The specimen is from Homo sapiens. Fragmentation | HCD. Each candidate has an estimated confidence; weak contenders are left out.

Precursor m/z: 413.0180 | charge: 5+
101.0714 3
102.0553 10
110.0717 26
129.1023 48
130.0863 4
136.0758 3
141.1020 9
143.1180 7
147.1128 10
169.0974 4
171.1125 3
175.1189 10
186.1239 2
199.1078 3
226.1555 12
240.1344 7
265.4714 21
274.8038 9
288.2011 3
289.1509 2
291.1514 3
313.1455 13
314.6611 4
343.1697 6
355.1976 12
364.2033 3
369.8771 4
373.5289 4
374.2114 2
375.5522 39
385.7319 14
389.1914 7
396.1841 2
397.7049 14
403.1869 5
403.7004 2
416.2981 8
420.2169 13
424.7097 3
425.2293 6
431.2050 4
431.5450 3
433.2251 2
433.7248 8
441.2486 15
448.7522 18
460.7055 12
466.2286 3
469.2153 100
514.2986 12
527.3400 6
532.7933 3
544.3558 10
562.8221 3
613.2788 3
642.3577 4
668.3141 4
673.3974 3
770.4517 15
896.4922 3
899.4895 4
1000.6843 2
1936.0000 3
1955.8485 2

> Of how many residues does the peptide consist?
It contains 17 residues.

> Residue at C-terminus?
Lysine, i.e. K.

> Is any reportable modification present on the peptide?
Negative.

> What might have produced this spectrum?
- RRGEEGHDPKEPEQLRK (prob. 0.99)

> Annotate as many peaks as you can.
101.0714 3 Q immonium
102.0553 10 E immonium
110.0717 26 H immonium
129.1023 48 y1-H2O
130.0863 4 y1-NH3
136.0758 3 ?
141.1020 9 ?
143.1180 7 ?
147.1128 10 y1
169.0974 4 ?
171.1125 3 ?
175.1189 10 ?
186.1239 2 ?
199.1078 3 ?
226.1555 12 int. PK
240.1344 7 ?
265.4714 21 ?
274.8038 9 b7 3+
288.2011 3 ?
289.1509 2 ?
291.1514 3 ?
313.1455 13 b8 3+
314.6611 4 b5 2+
343.1697 6 b6 2+
355.1976 12 int. PKE
364.2033 3 ?
369.8771 4 ?
373.5289 4 ?
374.2114 2 ?
375.5522 39 y9 3+
385.7319 14 y6 2+
389.1914 7 ?
396.1841 2 ?
397.7049 14 ?
403.1869 5 b7-NH3 2+
403.7004 2 ?
416.2981 8 y3
420.2169 13 ?
424.7097 3 ?
425.2293 6 ?
431.2050 4 b11 3+
431.5450 3 ?
433.2251 2 ?
433.7248 8 ?
441.2486 15 y7-H2O 2+
448.7522 18 ?
460.7055 12 b8-NH3 2+
466.2286 3 ?
469.2153 100 b8 2+
514.2986 12 y8 2+
527.3400 6 ?
532.7933 3 ?
544.3558 10 y4
562.8221 3 y9 2+
613.2788 3 ?
642.3577 4 ?
668.3141 4 b6-NH3
673.3974 3 y5
770.4517 15 y6
896.4922 3 ?
899.4895 4 y7
1000.6843 2 ?
1936.0000 3 ?
1955.8485 2 ?

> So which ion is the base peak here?
At m/z 469.2153 the ion is b8 2+, which denotes the first 8 residues (RRGEEGHD), charge 2+.

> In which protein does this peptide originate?
Heterogeneous nuclear ribonucleoprotein A3 (HNRNPA3, P51991), residues 20 to 36.

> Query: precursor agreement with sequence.
Computed m/z 413.0175, giving +1.2 ppm error.

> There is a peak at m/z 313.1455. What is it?
Peak at m/z 313.1455, assigned b8 3+: the first 8 residues (RRGEEGHD), charge 3+.